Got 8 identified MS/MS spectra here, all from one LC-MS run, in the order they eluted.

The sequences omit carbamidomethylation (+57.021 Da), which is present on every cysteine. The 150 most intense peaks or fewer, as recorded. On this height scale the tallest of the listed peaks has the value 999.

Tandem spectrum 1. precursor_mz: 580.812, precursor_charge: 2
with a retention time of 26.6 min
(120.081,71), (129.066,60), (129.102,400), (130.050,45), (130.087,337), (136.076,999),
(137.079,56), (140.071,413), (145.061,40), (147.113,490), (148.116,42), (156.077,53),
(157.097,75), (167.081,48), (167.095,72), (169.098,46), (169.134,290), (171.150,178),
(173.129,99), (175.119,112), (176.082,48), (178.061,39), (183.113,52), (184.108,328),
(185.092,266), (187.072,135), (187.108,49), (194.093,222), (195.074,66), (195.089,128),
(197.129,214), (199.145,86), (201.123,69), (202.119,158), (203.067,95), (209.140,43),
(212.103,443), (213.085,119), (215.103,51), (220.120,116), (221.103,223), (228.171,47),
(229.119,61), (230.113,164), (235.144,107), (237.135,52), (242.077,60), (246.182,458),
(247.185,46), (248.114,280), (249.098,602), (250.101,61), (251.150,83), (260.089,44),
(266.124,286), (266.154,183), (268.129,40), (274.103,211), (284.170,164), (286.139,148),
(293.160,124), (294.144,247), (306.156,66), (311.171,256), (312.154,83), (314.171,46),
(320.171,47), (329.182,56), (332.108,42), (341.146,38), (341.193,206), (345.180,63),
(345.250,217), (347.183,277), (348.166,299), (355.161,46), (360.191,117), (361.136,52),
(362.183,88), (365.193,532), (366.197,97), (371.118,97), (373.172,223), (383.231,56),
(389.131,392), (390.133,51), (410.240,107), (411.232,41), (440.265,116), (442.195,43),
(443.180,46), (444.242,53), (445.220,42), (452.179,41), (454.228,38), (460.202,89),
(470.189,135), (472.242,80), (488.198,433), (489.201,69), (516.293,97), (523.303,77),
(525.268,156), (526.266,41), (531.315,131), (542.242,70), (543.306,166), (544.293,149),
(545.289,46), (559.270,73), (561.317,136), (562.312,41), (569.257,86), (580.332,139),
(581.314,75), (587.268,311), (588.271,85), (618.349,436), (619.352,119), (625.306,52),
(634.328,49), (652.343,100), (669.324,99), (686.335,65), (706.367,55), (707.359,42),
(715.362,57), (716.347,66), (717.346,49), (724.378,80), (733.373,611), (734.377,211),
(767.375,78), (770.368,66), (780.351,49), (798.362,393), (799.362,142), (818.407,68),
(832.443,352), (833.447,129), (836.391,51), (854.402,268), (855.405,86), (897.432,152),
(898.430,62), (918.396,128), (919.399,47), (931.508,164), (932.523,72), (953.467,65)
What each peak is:
147.113,y1
246.182,y2
345.250,y3
531.315,y5
618.349,y6
733.373,y7
832.443,y8
931.508,y9
230.113,b2
329.182,b3
129.102,y1-H2O
130.087,y1-NH3
228.171,y2-H2O
715.362,y7-H2O
716.347,y7-NH3
212.103,b2-H2O
213.085,b2-NH3
311.171,b3-H2O
312.154,b3-NH3
410.240,b4-H2O
525.268,b5-H2O
669.324,b7-H2O
798.362,b8-H2O
897.432,b9-H2O
202.119,a2
242.077,int DSG-H2O
260.089,int DSG
268.129,int GEV-H2O
274.103,int SGE
286.139,int GEV
314.171,int VVD
373.172,int SGEV
389.131,int DSGE
148.116,y1 iso1
247.185,y2 iso1
390.133,int DSGE iso1
619.352,y6 iso1
717.346,y7-NH3 iso1
734.377,y7 iso1
799.362,b8-H2O iso1
833.447,y8 iso1
898.430,b9-H2O iso1
Possible identities:
1. QTVVDSGEVVK: 0.99
Explained intensity: 37%; Order taken from the database: Q1-T2, G7-E8
Apparently also in the isolation window: QHVPVYVSDEM[+15.9949]VGHK, 3+, precursor 580.95. Ions: b2 266.124, y2 284.170, y3 341.193, b3 365.193, y4 440.265, b5 561.317, b6 724.378, y8 918.396

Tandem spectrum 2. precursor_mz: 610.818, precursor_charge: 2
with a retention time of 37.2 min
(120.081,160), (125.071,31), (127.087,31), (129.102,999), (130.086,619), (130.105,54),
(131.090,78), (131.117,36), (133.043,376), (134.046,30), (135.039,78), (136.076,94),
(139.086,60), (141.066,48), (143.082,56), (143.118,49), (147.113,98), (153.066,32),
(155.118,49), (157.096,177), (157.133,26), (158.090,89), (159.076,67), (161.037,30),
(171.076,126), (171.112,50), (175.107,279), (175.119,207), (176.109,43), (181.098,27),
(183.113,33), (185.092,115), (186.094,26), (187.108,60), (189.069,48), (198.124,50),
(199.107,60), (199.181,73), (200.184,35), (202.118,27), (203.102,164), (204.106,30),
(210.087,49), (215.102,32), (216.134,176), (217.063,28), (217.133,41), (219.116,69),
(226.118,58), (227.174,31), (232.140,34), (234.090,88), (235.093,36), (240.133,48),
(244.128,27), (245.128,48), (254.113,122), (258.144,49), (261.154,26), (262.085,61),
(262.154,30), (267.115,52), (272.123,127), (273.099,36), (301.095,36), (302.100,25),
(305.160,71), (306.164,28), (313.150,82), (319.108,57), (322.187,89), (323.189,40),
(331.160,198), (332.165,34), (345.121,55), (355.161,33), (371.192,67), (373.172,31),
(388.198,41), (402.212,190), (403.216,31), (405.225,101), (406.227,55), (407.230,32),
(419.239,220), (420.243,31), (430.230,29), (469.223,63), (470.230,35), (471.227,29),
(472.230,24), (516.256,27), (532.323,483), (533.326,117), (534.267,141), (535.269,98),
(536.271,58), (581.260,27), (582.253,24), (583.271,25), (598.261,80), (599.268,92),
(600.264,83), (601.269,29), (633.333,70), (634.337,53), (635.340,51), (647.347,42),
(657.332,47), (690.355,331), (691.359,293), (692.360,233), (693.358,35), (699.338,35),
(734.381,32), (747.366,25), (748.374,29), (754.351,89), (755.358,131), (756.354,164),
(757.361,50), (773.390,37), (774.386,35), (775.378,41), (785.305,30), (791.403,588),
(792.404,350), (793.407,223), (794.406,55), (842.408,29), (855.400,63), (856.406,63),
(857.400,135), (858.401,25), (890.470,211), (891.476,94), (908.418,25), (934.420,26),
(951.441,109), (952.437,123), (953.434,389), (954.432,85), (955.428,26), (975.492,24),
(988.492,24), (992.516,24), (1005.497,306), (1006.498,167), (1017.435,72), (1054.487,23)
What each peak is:
175.119,y1
322.187,y2
419.239,y3
532.323,y4
647.347,y5
734.381,y6
791.403,y7
890.470,y8
1005.497,y9
216.134,b2
331.160,b3
430.230,b4
244.128,b5++
158.090,y1-NH3
305.160,y2-NH3
402.212,y3-NH3
773.390,y7-H2O
198.124,b2-H2O
199.107,b2-NH3
313.150,b3-H2O
272.123,int DVG
373.172,int GSDI
120.081,imm. F
306.164,y2-NH3 iso1
323.189,y2 iso1
332.165,b3 iso1
403.216,y3-NH3 iso1
420.243,y3 iso1
533.326,y4 iso1
792.404,y7 iso1
793.407,y7 iso2
794.406,y7 iso3
891.476,y8 iso1
1006.498,y9 iso1
Possible identities:
1. SKDVGSDIPFR: 0.99
Explained intensity: 33%; Order taken from the database: S1-K2
Apparently also in the isolation window: TTCTGVEM[+15.9949]FR, 2+, precursor 609.27. Ions: b2 203.102, y3 469.223, y4 598.261, y6 754.351, y7 855.400

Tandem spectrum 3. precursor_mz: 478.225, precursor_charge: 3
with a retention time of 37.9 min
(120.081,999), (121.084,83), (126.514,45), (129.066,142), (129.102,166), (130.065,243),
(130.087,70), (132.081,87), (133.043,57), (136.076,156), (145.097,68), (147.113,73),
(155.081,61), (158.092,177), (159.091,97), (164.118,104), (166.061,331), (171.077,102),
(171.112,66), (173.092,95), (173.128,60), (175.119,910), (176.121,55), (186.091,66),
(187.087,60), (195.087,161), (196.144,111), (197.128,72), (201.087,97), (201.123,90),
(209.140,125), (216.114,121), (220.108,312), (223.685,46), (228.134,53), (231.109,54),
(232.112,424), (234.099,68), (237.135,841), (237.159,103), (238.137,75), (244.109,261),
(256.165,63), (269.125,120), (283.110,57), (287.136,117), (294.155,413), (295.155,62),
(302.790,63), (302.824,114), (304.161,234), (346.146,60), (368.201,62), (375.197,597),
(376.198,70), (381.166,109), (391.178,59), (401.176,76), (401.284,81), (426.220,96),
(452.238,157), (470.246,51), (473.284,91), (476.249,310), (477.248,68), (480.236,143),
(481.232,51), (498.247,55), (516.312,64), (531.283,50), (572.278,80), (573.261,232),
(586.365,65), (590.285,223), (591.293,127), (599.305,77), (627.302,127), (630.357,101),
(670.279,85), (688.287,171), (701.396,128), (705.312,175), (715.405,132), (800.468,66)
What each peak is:
175.119,y1
304.161,y2
375.197,y3
476.249,y4
590.285,y5
705.312,y6
237.135,b2
294.155,b3
480.236,b4
627.302,b5
158.092,y1-NH3
287.136,y2-NH3
572.278,y5-H2O
573.261,y5-NH3
688.287,y6-NH3
209.140,a2
452.238,a4
599.305,a5
145.097,int TA-CO
155.081,int TA-H2O
173.092,int TA
195.087,int HG
201.087,int AE
216.114,int GW-CO
244.109,int GW
381.166,int HGW
391.178,int GWF
120.081,imm. F
159.091,imm. W
121.084,imm. F iso1
176.121,y1 iso1
238.137,b2 iso1
295.155,b3 iso1
376.198,y3 iso1
591.293,y5 iso1
Possible identities:
1. VHGWFTDNTAER: 0.99
Explained intensity: 61%; Order taken from the database: V1-H2

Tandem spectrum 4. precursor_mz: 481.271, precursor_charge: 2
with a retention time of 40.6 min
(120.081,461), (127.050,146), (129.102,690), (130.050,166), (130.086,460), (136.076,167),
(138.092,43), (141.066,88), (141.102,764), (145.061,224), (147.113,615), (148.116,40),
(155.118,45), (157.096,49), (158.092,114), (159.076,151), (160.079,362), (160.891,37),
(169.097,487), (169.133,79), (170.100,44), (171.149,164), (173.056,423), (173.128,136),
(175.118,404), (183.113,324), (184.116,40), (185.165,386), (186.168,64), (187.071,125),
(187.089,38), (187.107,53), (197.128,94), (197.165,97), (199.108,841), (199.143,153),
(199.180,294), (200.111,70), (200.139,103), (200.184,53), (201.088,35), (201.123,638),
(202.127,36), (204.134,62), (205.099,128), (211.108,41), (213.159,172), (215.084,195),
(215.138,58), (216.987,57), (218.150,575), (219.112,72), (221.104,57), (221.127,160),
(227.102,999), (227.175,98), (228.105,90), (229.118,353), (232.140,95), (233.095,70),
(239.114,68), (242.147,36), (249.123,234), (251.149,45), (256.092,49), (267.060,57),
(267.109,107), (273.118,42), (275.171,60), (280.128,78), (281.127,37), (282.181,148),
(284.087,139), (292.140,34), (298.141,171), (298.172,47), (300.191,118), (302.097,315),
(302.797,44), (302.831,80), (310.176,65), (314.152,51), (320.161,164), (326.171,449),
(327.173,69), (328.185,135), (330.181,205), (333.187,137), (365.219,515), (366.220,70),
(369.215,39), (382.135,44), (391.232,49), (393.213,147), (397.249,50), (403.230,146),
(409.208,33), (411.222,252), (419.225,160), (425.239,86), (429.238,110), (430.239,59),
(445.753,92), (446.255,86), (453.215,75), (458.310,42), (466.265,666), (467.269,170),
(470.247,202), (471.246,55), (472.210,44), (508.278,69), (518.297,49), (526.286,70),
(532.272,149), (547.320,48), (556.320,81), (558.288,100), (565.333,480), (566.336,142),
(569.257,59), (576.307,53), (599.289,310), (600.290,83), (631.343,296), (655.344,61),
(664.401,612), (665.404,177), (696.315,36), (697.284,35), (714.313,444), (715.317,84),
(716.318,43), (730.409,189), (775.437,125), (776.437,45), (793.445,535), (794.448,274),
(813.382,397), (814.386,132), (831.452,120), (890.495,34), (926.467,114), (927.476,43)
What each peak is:
147.113,y1
218.150,y2
365.219,y3
466.265,y4
565.333,y5
664.401,y6
793.445,y7
890.495,y8
445.753,y8++
169.097,b2
298.141,b3
129.102,y1-H2O
130.086,y1-NH3
200.139,y2-H2O
201.123,y2-NH3
547.320,y5-H2O
775.437,y7-H2O
280.128,b3-H2O
141.102,a2
282.181,int VVT-H2O
300.191,int VVT
310.176,int EVV-H2O
320.161,int TFA
326.171,int PEV
328.185,int EVV
419.225,int VTFA
425.239,int PEVV
526.286,int PEVVT
120.081,imm. F
148.116,y1 iso1
170.100,b2 iso1
202.127,y2-NH3 iso1
327.173,int PEV iso1
366.220,y3 iso1
446.255,y8++ iso1
467.269,y4 iso1
566.336,y5 iso1
665.404,y6 iso1
776.437,y7-H2O iso1
794.448,y7 iso1
Possible identities:
1. APEVVTFAK: 0.99
Explained intensity: 43%; Order taken from the database: none

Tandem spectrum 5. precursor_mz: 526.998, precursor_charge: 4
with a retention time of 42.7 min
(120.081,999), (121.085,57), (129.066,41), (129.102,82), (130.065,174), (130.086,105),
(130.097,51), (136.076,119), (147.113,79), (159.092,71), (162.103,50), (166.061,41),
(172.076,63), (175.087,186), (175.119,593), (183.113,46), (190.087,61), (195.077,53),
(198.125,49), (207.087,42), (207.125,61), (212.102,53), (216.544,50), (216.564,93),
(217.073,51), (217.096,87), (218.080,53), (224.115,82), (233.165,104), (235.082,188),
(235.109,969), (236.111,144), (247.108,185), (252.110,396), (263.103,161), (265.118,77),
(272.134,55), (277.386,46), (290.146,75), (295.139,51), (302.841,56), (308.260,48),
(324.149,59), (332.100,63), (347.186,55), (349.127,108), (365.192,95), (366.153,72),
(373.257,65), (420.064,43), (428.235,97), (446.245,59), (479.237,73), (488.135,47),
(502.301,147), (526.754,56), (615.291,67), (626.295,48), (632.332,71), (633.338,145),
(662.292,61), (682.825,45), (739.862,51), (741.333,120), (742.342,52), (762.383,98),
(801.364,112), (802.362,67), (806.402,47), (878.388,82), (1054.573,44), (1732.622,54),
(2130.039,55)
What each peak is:
175.119,y1
290.146,y2
446.245,y3
682.825,y11++
263.103,b2
741.333,b6
272.134,y2-H2O
428.235,y3-H2O
615.291,y5-NH3
801.364,y6-NH3
235.109,a2
212.102,int NP
224.115,int NH-CO
252.110,int NH
365.192,int LNH
366.153,int NHN
479.237,int LNHN
120.081,imm. F
159.092,imm. W
121.085,imm. F iso1
236.111,a2 iso1
742.342,b6 iso1
802.362,y6-NH3 iso1
Possible identities:
1. DFLNHNPTNPHWADRDR: 0.90
Explained intensity: 54%; Order taken from the database: D1-F2, L3-N6, P7-D14

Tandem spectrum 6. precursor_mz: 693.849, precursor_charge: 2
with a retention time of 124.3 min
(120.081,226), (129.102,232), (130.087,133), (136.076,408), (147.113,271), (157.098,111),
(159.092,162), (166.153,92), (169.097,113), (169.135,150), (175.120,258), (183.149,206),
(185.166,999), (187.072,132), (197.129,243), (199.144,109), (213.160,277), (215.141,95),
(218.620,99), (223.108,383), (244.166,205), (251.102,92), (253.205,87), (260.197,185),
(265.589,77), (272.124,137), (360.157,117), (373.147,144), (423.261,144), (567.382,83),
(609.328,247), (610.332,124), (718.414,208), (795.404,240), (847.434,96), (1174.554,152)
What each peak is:
147.113,y1
260.197,y2
423.261,y3
609.328,y5
795.404,y6
1174.554,y9
213.160,b2
129.102,y1-H2O
130.087,y1-NH3
185.166,a2
187.072,int GE
223.108,int SY-CO
251.102,int SY
136.076,imm. Y
159.092,imm. W
610.332,y5 iso1
Possible identities:
1. IVSYEWGEYLK: 0.99
Explained intensity: 59%; Order taken from the database: I1-V2, S3-E5, G7-E8

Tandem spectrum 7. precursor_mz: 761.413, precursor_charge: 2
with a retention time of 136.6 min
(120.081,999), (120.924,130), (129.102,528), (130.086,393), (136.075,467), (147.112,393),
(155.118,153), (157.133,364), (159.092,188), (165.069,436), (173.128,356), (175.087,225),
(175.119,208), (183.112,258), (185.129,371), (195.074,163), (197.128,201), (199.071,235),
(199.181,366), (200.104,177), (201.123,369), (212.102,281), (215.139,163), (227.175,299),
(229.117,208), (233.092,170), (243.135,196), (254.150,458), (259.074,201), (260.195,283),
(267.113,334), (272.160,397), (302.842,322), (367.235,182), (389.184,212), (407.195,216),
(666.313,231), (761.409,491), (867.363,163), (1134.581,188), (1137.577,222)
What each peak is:
147.112,y1
407.195,y3
666.313,y6
1137.577,y11
185.129,b2
272.160,b3
129.102,y1-H2O
130.086,y1-NH3
389.184,y3-H2O
254.150,b3-H2O
367.235,b4-H2O
157.133,a2
761.409,precursor++
Possible identities:
1. LASLSSALLTSAMEK: 0.90
Explained intensity: 37%; Order taken from the database: L1-A2, S5-L9, T10-A12, M13-E14

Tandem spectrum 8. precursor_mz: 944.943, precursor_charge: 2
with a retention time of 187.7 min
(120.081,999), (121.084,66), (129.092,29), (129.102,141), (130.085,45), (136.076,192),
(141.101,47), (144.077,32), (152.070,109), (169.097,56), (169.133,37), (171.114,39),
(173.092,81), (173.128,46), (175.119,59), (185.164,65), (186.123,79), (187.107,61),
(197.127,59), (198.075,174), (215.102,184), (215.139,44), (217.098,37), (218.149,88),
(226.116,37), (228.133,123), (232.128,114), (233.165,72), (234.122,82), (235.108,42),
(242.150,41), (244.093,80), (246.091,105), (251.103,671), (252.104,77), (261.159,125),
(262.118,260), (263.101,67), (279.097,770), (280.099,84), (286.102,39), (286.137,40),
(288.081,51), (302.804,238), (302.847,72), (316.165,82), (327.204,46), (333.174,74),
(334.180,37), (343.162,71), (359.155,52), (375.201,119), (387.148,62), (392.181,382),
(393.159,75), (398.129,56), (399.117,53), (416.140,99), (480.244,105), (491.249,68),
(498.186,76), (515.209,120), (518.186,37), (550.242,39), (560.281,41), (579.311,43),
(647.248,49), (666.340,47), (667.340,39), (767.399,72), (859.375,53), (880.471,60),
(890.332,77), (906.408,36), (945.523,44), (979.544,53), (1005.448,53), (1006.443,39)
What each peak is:
232.128,y2
279.097,b2
392.181,b3
491.249,b4
1005.448,b9
215.102,y2-NH3
251.103,a2
228.133,int VQ
233.165,int FL-CO
234.122,int NF-CO
244.093,int QD
246.091,int MN
261.159,int FL
262.118,int NF
288.081,int DGD
343.162,int VQD
375.201,int NFL
387.148,int DGDV
393.159,int MNF
416.140,int QDGD
120.081,imm. F
136.076,imm. Y
121.084,imm. F iso1
252.104,a2 iso1
280.099,b2 iso1
1006.443,b9 iso1
Possible identities:
1. DYIVQDGDVMNFLFNV: 0.90
Explained intensity: 60%; Order taken from the database: D1-Y2, Q5-V9, M10-F14, N15-V16
Apparently also in the isolation window: GVLGYTEDAVVSTDFNGEVLTSVFDAK, 3+, precursor 945.13. Ions: y2 218.149, b4 327.204, y3 333.174, y4 480.244, y5 579.311, y6 666.340, y8 880.471, y9 979.544

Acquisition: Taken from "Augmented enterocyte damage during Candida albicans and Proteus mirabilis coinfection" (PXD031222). Organisms in this study: Candida albicans and Proteus mirabilis HI4320. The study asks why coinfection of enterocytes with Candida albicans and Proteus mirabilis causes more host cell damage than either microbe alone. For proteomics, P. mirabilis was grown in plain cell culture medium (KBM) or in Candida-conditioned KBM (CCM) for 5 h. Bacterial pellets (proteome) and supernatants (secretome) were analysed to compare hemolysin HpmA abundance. Pellets were bead-beaten in SDS lysis buffer; supernatants were concentrated on C4 SPE. Proteins were reduced, alkylated, acetone-precipitated and digested with trypsin/LysC. Nano-LC on a 50 cm C18 column, positive ESI, Q Exactive HF data-dependent Top15 HCD, label-free. Sample conditions: strain: HI4320; medium: KBM cell culture medium; treatment: none (unconditioned medium); time: 5 h. Proteolysis: trypsin. Instrument for these spectra: Q Exactive HF.